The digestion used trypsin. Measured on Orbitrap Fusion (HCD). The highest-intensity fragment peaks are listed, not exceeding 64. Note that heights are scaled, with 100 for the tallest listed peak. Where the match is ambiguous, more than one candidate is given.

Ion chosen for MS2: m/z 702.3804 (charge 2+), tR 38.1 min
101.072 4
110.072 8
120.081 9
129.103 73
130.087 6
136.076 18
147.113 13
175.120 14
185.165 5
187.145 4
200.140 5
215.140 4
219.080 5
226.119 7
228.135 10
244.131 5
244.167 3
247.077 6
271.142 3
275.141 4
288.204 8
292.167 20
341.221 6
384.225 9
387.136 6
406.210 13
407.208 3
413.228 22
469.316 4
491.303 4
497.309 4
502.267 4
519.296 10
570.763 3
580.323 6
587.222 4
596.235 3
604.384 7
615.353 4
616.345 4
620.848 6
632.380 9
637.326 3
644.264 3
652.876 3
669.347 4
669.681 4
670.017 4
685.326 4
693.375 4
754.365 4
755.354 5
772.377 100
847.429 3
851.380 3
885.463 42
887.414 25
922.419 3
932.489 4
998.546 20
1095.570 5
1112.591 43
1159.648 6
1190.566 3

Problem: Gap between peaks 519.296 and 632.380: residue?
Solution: Observed difference: 113.084. Matching residue: leucine or isoleucine (L/I). Residue mass: 113.084.

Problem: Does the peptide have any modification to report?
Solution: No, nothing to report.

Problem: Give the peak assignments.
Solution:
- 175.120: y1 +R
- 413.228: y3 +HT
- 772.377: y6 +PFD
- 885.463: y7 +L
- 998.546: y8 +I
- 1112.591: y9 +N
- 620.848: y10^2+ +K
- 292.167: b2 +YK
- 406.210: b3 +N
- 519.296: b4 +I
- 632.380: b5 +L
- 754.365: y6-18
- 755.354: y6-17
- 1095.570: y9-17
- 275.141: b2-17
- 502.267: b4-17
- 615.353: b5-17
- 491.303: a4
- 604.384: a5
- 693.375: precursor-18^2+
- 200.140: internal NI-28
- 228.135: internal NI
- 341.221: internal NIL
- 469.316: internal KNIL
- 110.072: immonium H
- 120.081: immonium F
- 136.076: immonium Y

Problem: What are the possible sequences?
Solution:
1. YKNILPFDHTR | 0.99

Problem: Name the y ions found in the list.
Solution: y1, y3, y6, y7, y8, y9 and y10.

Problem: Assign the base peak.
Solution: The peak at m/z 772.377 belongs to y6, i.e. the last 6 residues (PFDHTR), charge 1+.

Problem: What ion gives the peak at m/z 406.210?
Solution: That peak, m/z 406.210, is b3: the first 3 residues (YKN), charge 1+.

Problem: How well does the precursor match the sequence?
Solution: The calculated value is m/z 702.3751, and the resulting error is +7.5 ppm.